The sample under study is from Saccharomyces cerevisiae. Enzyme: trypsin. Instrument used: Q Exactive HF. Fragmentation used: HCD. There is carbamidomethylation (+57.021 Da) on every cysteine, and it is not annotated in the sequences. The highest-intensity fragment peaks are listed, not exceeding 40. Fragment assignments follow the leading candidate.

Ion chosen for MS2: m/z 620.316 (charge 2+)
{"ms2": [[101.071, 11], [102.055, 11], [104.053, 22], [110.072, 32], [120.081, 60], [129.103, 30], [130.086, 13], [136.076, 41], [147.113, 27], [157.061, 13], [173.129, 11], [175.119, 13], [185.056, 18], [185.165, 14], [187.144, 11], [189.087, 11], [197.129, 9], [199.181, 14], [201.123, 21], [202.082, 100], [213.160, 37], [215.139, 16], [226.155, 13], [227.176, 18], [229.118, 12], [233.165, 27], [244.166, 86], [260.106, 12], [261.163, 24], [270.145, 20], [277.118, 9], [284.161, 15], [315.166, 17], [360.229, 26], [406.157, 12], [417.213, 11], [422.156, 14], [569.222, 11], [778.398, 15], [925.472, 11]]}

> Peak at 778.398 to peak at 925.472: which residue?
That is a gap of 147.074, so it matches phenylalanine (F) (residue mass 147.068).

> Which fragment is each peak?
[(147.11, "y1 +K"), (244.17, "y2 +P"), (778.40, "y6"), (925.47, "y7 +F"), (202.08, "b2 +SN"), (315.17, "b3 +L"), (129.10, "y1-H2O"), (130.09, "y1-NH3"), (226.16, "y2-H2O"), (185.06, "b2-NH3"), (277.12, "internal FE"), (422.16, "internal EEY"), (569.22, "internal FEEY"), (102.06, "imm(E)"), (120.08, "imm(F)"), (136.08, "imm(Y)")]

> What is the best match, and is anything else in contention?
SNLFEEYIPK [99%]

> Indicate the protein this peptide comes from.
eIF-2-alpha kinase activator GCN1 (GCN1, P33892), residues 126 to 135.

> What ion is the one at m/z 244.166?
m/z 244.166: y2, the last 2 residues (PK), charge 1+.

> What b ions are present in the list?
b2 and b3.